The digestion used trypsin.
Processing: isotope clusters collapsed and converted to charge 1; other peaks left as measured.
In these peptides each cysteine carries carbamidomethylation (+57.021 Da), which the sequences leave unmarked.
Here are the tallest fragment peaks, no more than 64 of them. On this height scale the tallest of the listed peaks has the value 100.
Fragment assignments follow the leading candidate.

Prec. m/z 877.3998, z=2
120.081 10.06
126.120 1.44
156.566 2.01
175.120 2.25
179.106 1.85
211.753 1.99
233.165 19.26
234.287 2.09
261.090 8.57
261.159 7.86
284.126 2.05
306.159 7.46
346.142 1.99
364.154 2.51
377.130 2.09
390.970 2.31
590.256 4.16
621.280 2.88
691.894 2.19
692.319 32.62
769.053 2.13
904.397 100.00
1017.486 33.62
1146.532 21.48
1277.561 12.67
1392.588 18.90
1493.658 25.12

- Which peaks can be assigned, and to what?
  904.397 y7, 1017.486 y8, 692.319 y5, 1493.658 y12, 1146.532 y9, 233.165 a2, 1392.588 y11, 1277.561 y10, 120.081 imm F, 261.090 int(ME), 261.159 b2, 306.159 y2, 590.256 b5-18, 621.280 y4, 175.120 y1, 284.126 int(PDA)

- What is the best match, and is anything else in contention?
  LFTDMELPDAWEMR
ID confidence: 99%

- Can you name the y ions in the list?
  y1, y2, y4, y5, y7, y8, y9, y10, y11 and y12.

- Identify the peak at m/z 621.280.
  The ion at m/z 621.280 is y4, corresponding to the last 4 residues (WEMR), charge 1+.